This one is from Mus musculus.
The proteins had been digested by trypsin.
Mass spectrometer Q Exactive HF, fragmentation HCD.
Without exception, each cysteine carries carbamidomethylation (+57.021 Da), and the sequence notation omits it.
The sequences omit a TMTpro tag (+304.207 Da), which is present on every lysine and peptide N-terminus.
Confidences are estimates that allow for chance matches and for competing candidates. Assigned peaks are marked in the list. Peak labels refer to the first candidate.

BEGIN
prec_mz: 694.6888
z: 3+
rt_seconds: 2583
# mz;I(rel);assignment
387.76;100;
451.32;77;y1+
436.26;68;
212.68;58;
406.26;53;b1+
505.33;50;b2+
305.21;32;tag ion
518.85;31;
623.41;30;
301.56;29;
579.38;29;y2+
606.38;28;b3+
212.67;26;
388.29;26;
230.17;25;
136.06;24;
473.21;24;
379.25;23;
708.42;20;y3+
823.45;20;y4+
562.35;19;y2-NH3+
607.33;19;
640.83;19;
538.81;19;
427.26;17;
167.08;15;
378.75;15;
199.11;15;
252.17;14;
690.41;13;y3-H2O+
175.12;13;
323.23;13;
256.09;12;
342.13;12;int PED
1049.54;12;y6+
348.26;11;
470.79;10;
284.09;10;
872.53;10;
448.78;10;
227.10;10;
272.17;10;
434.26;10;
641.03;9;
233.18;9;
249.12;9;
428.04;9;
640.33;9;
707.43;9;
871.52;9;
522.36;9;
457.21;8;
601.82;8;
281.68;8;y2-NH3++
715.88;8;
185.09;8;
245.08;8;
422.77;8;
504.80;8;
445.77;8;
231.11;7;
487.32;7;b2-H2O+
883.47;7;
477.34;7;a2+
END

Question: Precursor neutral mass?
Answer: The expression (m/z − 1.00728) × 3 evaluates to 2081.045 Da.

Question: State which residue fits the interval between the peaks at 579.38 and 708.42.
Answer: A gap of 129.04 fits glutamate (E), residue mass 129.04.

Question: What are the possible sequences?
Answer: TVTM[+15.9949]IS[+79.9663]PEDEQK
Probability: 90%
Competing matches: none found

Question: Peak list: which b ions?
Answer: b1, b2 and b3.